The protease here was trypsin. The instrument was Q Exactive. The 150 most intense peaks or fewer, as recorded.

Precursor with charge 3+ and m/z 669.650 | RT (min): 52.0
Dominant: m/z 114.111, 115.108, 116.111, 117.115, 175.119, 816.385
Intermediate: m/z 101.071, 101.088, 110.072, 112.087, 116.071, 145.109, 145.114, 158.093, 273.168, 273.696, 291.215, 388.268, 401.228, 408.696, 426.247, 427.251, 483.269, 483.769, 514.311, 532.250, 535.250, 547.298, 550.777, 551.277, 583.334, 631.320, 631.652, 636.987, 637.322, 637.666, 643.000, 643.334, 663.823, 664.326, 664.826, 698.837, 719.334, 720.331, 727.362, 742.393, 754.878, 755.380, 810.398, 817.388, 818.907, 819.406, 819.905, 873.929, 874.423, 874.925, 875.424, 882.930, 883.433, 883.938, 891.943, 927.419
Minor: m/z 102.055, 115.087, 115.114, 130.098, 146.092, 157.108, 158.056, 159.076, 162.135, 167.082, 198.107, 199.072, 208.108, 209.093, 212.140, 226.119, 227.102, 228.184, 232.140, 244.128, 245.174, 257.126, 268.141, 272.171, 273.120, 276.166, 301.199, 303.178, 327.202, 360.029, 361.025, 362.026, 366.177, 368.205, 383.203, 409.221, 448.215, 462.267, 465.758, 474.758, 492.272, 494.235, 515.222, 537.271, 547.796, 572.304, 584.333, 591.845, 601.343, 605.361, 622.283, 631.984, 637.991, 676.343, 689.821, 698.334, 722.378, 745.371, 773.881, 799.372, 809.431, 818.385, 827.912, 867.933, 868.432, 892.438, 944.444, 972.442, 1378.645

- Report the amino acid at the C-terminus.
  R (arginine).

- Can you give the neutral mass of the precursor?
  Subtract 1.00728 from the m/z and multiply the result by 3: 2005.928 Da.

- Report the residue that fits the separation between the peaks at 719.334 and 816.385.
  Spacing 97.051 -> proline (P), residue mass 97.053.

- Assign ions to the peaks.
  immonium Q: 101.071
immonium E: 102.055
immonium R-NH3: 112.087
tag reporter: 114.111
tag reporter: 115.108
tag reporter: 115.114
tag reporter: 116.111
tag reporter: 117.115
cleaved tag: 145.109
y1-H2O: 157.108
y1-NH3: 158.093
int SA: 159.076
y1: 175.119
int PE-H2O: 209.093
int QP: 226.119
int PE: 227.102
a1: 245.174
y2-NH3: 273.120
b1: 273.168
int PER: 383.203
b2: 401.228
y8++: 408.696
y4: 448.215
b7-H3PO4++: 483.269
b7-H3PO4++ iso1: 483.769
b3: 514.311
y5: 535.250
b8-H3PO4++: 547.298
b8-H3PO4++ iso1: 547.796
y10++: 550.777
y10++ iso1: 551.277
b4-H3PO4: 583.334
b4-H3PO4 iso1: 584.333
y6: 622.283
prec-H3PO4+++: 636.987
prec-H3PO4+++ iso1: 637.322
y12++: 663.823
y12++ iso1: 664.326
y12++ iso2: 664.826
y13-H3PO4++: 698.334
y7: 719.334
y7 iso1: 720.331
y14-H3PO4++: 754.878
y14-H3PO4++ iso1: 755.380
b6-H3PO4: 809.431
y8: 816.385
y8 iso1: 817.388
y8 iso2: 818.385
y15-H3PO4++: 818.907
y15-H3PO4++ iso1: 819.406
y15-H3PO4++ iso2: 819.905
b15-H3PO4++: 867.933
b15-H3PO4++ iso1: 868.432
y9-NH3: 927.419
y9: 944.444

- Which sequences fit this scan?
    (itraq4)-QQLS(ph)PERQPPSSASDR [almost certain]

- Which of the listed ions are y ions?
  y1, y4, y5, y6, y7, y8, y9, y10 and y12.

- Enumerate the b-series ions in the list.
  b1, b2 and b3.

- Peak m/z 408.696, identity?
  The annotation at m/z 408.696 is y8++, which stands for the last 8 residues (PPSSASDR), charge 2+.